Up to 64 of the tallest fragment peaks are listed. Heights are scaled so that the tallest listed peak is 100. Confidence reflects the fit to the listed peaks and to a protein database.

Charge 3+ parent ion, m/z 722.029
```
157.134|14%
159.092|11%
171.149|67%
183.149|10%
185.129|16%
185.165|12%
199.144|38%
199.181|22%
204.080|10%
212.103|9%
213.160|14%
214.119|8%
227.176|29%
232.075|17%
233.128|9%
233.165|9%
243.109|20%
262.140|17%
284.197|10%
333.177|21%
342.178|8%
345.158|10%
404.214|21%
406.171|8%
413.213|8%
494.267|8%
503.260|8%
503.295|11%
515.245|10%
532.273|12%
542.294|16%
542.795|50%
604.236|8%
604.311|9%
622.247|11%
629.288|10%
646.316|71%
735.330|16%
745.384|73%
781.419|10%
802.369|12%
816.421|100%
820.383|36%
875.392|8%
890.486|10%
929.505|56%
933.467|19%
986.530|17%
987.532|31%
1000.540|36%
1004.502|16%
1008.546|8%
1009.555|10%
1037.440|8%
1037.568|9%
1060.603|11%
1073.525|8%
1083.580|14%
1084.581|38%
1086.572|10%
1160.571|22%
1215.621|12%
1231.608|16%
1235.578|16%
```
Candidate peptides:
1. VVYGGGASEIAC[+57.0215]ALAVNQAADK (99%)
PTMs: carbamidomethylation on C12; Theoretical neutral mass: 2163.0630 Da; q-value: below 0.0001; Stretches of unproven order: Y3-A7, S8-E9, D21-K22
Peak labels:
m/z 816.421: y8
m/z 745.384: y7
m/z 646.316: y6
m/z 171.149: a2
m/z 929.505: y9
m/z 199.144: b2
m/z 1000.540: y10
m/z 820.383: b9
m/z 1160.571: y11
m/z 404.214: y4
m/z 333.177: y3
m/z 243.109: internal NQ
m/z 933.467: b10
m/z 262.140: y2
m/z 232.075: internal AC[+57.0215]
m/z 1235.578: b13
m/z 1004.502: b11
m/z 185.129: internal IA
m/z 1231.608: y12
m/z 157.134: internal IA-CO
m/z 802.369: b9-H2O
m/z 532.273: y5
m/z 204.080: internal AC[+57.0215]-CO
m/z 629.288: y6-NH3
m/z 345.158: internal IAC[+57.0215]
m/z 515.245: y5-NH3
m/z 284.197: internal LAV
m/z 604.311: b7
m/z 214.119: internal VN
m/z 342.178: internal VNQ
m/z 413.213: internal AVNQ

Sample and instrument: The sample material stems from Dicentrarchus labrax. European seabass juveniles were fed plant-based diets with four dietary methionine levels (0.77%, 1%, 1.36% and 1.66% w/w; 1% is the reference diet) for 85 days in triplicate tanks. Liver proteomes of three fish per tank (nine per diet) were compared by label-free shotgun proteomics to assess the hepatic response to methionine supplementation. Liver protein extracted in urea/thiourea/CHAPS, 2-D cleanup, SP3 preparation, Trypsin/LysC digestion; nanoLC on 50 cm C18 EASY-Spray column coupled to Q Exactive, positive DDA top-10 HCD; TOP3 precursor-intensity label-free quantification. Recorded for this sample: material: liver; time: 85 days of feeding. The protein sample was treated with trypsin for digestion. Spectrometer: Q Exactive.